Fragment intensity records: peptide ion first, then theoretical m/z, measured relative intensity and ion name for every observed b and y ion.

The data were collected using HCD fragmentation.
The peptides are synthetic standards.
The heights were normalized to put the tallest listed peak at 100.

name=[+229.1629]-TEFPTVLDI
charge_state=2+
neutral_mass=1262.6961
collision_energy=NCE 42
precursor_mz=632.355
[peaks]
• 132.102 = 18 (y1)
• 247.129 = 24 (y2)
• 331.218 = 15 (b1)
• 460.260 = 88 (b2)
• 607.329 = 100 (b3)
• 704.382 = 12 (b4)
• 805.429 = 56 (b5)
• 904.498 = 15 (b6)
//

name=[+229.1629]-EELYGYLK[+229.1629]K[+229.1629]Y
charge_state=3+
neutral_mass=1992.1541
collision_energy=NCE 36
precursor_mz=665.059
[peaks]
• 359.213 = 55 (b1)
• 448.802 = 14 (y3^2+)
• 488.255 = 100 (b2)
• 505.344 = 27 (y4^2+)
• 539.339 = 55 (y2)
• 586.876 = 19 (y5^2+)
• 601.339 = 81 (b3)
• 615.387 = 62 (y6^2+)
• 696.918 = 60 (y7^2+)
• 727.918 = 44 (b8^2+)
• 753.460 = 58 (y8^2+)
• 764.403 = 50 (b4)
• 817.982 = 67 (y9^2+)
• 821.424 = 54 (b5)
• 896.597 = 31 (y3)
• 984.488 = 57 (b6)
• 1009.681 = 21 (y4)
• 1097.572 = 29 (b7)
• 1172.744 = 9 (y5)
• 1229.766 = 35 (y6)
• 1392.829 = 16 (y7)
//

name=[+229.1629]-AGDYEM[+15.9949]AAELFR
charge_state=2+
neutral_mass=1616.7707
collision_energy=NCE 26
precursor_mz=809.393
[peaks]
• 175.119 = 25 (y1)
• 301.207 = 18 (b1)
• 322.187 = 4 (y2)
• 358.229 = 4 (b2)
• 435.271 = 28 (y3)
• 473.256 = 100 (b3)
• 564.314 = 4 (y4)
• 635.351 = 4 (y5)
• 636.319 = 7 (b4)
• 706.388 = 5 (y6)
• 765.362 = 18 (b5)
• 853.424 = 10 (y7)
• 912.397 = 6 (b6)
• 983.434 = 7 (b7)
• 1054.471 = 4 (b8)
• 1145.530 = 45 (y9)
• 1183.514 = 20 (b9)
• 1260.557 = 2 (y10)
• 1317.578 = 10 (y11)
• 1443.666 = 9 (b11)
//

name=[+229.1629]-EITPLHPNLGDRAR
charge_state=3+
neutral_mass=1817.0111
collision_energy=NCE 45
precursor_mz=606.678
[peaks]
• 175.119 = 38 (y1)
• 201.632 = 7 (y3^2+)
• 246.156 = 19 (y2)
• 344.198 = 1 (y6^2+)
• 359.213 = 62 (b1)
• 402.257 = 13 (y3)
• 449.746 = 15 (y8^2+)
• 472.297 = 51 (b2)
• 518.276 = 1 (y9^2+)
• 573.345 = 100 (b3)
• 670.397 = 14 (b4)
• 687.390 = 1 (y6)
• 783.481 = 29 (b5)
• 801.433 = 2 (y7)
• 898.485 = 6 (y8)
• 920.540 = 1 (b6)
• 1131.636 = 1 (b8)
//

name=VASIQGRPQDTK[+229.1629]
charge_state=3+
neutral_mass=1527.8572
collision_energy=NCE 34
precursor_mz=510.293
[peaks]
• 171.113 = 19 (b2)
• 258.145 = 9 (b3)
• 376.276 = 3 (y1)
• 409.234 = 3 (y5^2+)
• 477.323 = 9 (y2)
• 487.285 = 2 (y6^2+)
• 515.796 = 53 (y7^2+)
• 579.825 = 93 (y8^2+)
• 592.350 = 2 (y3)
• 636.367 = 25 (y9^2+)
• 679.883 = 100 (y10^2+)
• 715.402 = 38 (y11^2+)
• 720.409 = 2 (y4)
• 817.462 = 5 (y5)
//

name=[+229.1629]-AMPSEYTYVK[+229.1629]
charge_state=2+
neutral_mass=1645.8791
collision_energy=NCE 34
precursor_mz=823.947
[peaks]
• 301.207 = 71 (b1)
• 376.276 = 100 (y1)
• 432.248 = 81 (b2)
• 475.344 = 19 (y2)
• 616.333 = 6 (b4)
• 638.407 = 20 (y3)
• 739.455 = 16 (y4)
• 745.375 = 21 (b5)
• 902.518 = 16 (y5)
• 908.439 = 9 (b6)
• 1009.486 = 9 (b7)
• 1118.593 = 5 (y7)
• 1172.550 = 10 (b8)
• 1215.646 = 35 (y8)
• 1271.618 = 8 (b9)
• 1346.686 = 5 (y9)
//

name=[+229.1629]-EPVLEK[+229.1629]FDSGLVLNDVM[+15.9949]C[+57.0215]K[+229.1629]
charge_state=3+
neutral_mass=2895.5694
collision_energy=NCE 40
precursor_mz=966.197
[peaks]
• 359.213 = 100 (b1)
• 376.276 = 38 (y1)
• 456.266 = 12 (b2)
• 536.306 = 33 (y2)
• 555.334 = 22 (b3)
• 577.863 = 8 (b6^2+)
• 651.397 = 6 (b7^2+)
• 668.418 = 16 (b4)
• 683.342 = 6 (y3)
• 708.911 = 52 (b8^2+)
• 752.427 = 9 (b9^2+)
• 780.937 = 35 (b10^2+)
• 782.410 = 5 (y4)
• 797.461 = 17 (b5)
• 837.479 = 32 (b11^2+)
• 887.014 = 20 (b12^2+)
• 897.437 = 1 (y5)
• 943.556 = 13 (b13^2+)
• 1000.577 = 7 (b14^2+)
• 1011.480 = 3 (y6)
• 1050.565 = 2 (y14^2+)
• 1058.091 = 17 (b15^2+)
• 1107.625 = 3 (b16^2+)
• 1124.564 = 3 (y7)
• 1154.719 = 3 (b6)
• 1223.633 = 1 (y8)
• 1301.787 = 1 (b7)
• 1416.814 = 16 (b8)
• 1503.846 = 2 (b9)
• 1560.867 = 4 (b10)
• 1673.951 = 2 (b11)
//

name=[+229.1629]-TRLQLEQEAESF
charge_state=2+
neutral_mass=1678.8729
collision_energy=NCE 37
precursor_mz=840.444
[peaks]
• 166.086 = 24 (y1)
• 253.118 = 20 (y2)
• 331.218 = 1 (b1)
• 485.798 = 27 (b6^2+)
• 487.319 = 5 (b2)
• 549.827 = 34 (b7^2+)
• 614.348 = 100 (b8^2+)
• 649.867 = 51 (b9^2+)
• 714.388 = 45 (b10^2+)
• 728.462 = 7 (b4)
• 757.904 = 10 (b11^2+)
• 841.546 = 4 (b5)
• 970.588 = 20 (b6)
• 1098.647 = 9 (b7)
• 1227.689 = 19 (b8)
• 1298.727 = 6 (b9)
• 1427.769 = 6 (b10)
//

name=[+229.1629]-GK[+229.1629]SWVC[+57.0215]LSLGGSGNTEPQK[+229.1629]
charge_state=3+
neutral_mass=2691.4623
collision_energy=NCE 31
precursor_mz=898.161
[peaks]
• 301.197 = 17 (y3^2+)
• 376.276 = 50 (y1)
• 588.834 = 33 (b6^2+)
• 601.387 = 100 (y3)
• 645.376 = 33 (b7^2+)
• 688.892 = 67 (b8^2+)
• 730.430 = 17 (y4)
• 745.434 = 50 (b9^2+)
• 773.944 = 17 (b10^2+)
• 802.455 = 17 (b11^2+)
• 831.477 = 17 (y5)
• 845.971 = 17 (b12^2+)
• 874.482 = 17 (b13^2+)
• 931.503 = 17 (b14^2+)
• 982.027 = 17 (b15^2+)
• 1002.542 = 17 (y7)
• 1046.548 = 33 (b16^2+)
• 1203.617 = 50 (y10)
//

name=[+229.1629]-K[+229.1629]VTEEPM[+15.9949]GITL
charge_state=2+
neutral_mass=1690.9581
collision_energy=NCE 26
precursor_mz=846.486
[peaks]
• 233.150 = 8 (y2)
• 523.318 = 18 (b5^2+)
• 571.845 = 8 (b6^2+)
• 587.428 = 4 (b1)
• 645.362 = 23 (b7^2+)
• 647.343 = 17 (y6)
• 673.873 = 66 (b8^2+)
• 686.497 = 2 (b2)
• 730.415 = 100 (b9^2+)
• 780.939 = 39 (b10^2+)
• 787.544 = 3 (b3)
• 916.587 = 7 (b4)
• 1045.629 = 29 (b5)
• 1289.718 = 3 (b7)
• 1346.739 = 3 (b8)
• 1459.823 = 2 (b9)
//